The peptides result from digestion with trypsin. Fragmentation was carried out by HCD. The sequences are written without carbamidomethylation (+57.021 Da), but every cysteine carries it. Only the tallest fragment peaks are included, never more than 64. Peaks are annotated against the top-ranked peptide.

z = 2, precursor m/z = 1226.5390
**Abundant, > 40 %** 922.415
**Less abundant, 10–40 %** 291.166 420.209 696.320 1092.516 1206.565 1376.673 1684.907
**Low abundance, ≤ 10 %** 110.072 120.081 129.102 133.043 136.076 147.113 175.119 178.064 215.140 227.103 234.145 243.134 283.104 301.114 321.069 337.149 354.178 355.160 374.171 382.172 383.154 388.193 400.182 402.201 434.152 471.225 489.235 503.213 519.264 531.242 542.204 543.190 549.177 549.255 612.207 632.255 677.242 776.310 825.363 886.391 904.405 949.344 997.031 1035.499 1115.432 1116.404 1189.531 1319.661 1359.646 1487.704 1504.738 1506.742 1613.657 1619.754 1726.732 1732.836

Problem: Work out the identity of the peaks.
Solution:
mz,ion
120.081,imm. F
129.102,y1-18
133.043,imm. C(cam)
147.113,y1
227.103,internal-PE
234.145,y2
283.104,b3-18
291.166,y3
301.114,b3
321.069,internal-CC
374.171,internal-PEF
382.172,b4-18
383.154,b4-17
400.182,b4
402.201,y4-18
420.209,y4
434.152,internal-CCL
503.213,internal-PEFE
531.242,y5-18
542.204,b5-18
543.190,b5-17
549.177,internal-CCLD
549.255,y5
632.255,internal-PEFEE
696.320,y6
825.363,y7
904.405,y8-18
922.415,y8
1035.499,y9
1092.516,y10
1115.432,b10-18
1116.404,b10-17
1189.531,y11-17
1206.565,y11
1359.646,y13-17
1376.673,y13
1487.704,y14-17
1504.738,y14
1619.754,y15
1732.836,y16

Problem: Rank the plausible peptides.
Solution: ENGVCCLDQGINGLPEFEEGSK
Est. probability: 99%
Alternatives: none close